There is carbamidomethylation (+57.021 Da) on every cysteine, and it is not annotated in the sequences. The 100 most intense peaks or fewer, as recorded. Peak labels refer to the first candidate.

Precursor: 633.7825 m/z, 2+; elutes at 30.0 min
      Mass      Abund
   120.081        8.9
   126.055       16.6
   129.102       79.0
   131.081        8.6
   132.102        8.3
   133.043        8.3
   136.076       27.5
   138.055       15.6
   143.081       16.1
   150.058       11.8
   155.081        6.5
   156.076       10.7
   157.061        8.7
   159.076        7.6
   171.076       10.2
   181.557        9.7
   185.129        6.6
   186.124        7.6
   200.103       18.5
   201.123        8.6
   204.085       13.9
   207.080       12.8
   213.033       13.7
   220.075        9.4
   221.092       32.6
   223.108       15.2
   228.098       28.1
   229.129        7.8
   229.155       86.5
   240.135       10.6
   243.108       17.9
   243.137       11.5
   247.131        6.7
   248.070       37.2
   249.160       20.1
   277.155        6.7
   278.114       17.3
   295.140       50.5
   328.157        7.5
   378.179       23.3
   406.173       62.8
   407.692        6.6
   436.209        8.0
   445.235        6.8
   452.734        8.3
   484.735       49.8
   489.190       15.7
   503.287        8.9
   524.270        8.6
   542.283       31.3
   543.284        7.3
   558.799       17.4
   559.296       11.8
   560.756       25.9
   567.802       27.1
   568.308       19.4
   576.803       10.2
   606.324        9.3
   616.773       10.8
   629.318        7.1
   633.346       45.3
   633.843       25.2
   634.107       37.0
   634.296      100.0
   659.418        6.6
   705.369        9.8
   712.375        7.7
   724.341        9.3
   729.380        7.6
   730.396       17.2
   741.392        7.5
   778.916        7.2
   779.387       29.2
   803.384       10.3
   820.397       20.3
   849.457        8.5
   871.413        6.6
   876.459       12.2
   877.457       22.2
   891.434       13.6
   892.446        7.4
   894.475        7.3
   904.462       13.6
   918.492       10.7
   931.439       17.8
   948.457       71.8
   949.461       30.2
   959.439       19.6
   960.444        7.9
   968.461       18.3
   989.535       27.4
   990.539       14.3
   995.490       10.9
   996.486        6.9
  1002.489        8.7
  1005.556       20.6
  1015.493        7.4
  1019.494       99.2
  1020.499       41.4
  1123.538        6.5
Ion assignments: 150.06 [y1 +M], 207.08 [y2 +G], 705.37 [y6], 820.40 [y7 +D], 891.43 [y8 +A], 948.46 [y9 +G], 1019.49 [y10 +A], 248.07 [b2 +SC], 959.44 [b9], 931.44 [y9-17], 220.08 [a2], 200.10 [AGA internal], 133.04 [C(cam) immonium], 949.46 [y9 13C], 960.44 [b9 13C], 1020.50 [y10 13C]
Rank 1: SCAGADRLQTGM
Match probability: 0.99
Competing matches: n/a
Molecular formula: C48H83N17O19S2 | Calculated monoisotopic mass: 1265.5493 Da | Explained intensity: 22% | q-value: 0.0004 | Specificity: one end was not made by the enzyme

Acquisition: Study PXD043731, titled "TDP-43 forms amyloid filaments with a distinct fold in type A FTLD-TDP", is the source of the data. Sampled organism(s): Homo sapiens. The study determines cryo-EM structures of assembled TDP-43 filaments from prefrontal cortex of individuals with type A FTLD-TDP. Mass spectrometry of the sarkosyl-insoluble, pronase-treated filament fraction was used to identify post-translational modifications of assembled TDP-43. The two runs are STAGE-tip fractions of chymotryptic digests; there is no control group. The peptides result from digestion with chymotrypsin. Spectra were acquired by HCD fragmentation; the instrument was Orbitrap Eclipse.